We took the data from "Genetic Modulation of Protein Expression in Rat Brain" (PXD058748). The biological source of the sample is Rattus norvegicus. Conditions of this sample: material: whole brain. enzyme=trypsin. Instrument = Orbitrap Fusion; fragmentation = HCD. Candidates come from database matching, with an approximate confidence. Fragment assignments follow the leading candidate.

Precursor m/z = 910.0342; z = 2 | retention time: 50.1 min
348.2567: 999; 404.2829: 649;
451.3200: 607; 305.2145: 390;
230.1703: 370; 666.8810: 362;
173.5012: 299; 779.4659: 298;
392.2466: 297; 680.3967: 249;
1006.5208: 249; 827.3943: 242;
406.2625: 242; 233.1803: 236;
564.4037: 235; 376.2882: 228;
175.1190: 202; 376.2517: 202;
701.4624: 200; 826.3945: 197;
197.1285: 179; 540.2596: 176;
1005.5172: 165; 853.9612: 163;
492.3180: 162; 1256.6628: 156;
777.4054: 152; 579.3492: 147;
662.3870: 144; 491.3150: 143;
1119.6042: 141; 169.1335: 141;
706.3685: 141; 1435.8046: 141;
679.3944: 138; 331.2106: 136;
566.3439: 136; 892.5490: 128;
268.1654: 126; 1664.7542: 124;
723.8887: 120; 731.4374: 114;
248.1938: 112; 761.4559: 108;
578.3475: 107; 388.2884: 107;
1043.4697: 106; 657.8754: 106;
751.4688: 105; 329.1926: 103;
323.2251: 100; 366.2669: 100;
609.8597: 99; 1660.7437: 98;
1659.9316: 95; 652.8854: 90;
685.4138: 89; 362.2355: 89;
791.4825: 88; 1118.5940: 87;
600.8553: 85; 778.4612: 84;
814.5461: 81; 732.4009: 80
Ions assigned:
451.3200  y_1 +K[TMTpro]
564.4037  y_2 +I
701.4624  y_3 +H
814.5461  y_4 +L
406.2625  b_1 +[TMTpro]-T
706.3685  b_4 +AND
777.4054  b_5 +A
1005.5172  b_7 +VE
1118.5940  b_8 +L
305.2145  cleaved tag
Candidate: [TMTpro]-TANDAVELHIK[TMTpro] (confident, 99%)
Modified residues: a TMTpro tag on the N-terminus and a TMTpro tag on K11
Elemental formula: C68[13C]14H137N17[15N]4O24
Calculated mass: 1818.0496 Da
Source protein: Prostaglandin F2 receptor negative regulator (Ptgfrn, Q62786)
Protein positions: 97-107
Species: Rattus norvegicus
Precursor neutral mass: 1818.054 Da
Order taken from the database: A2-D4, V6-E7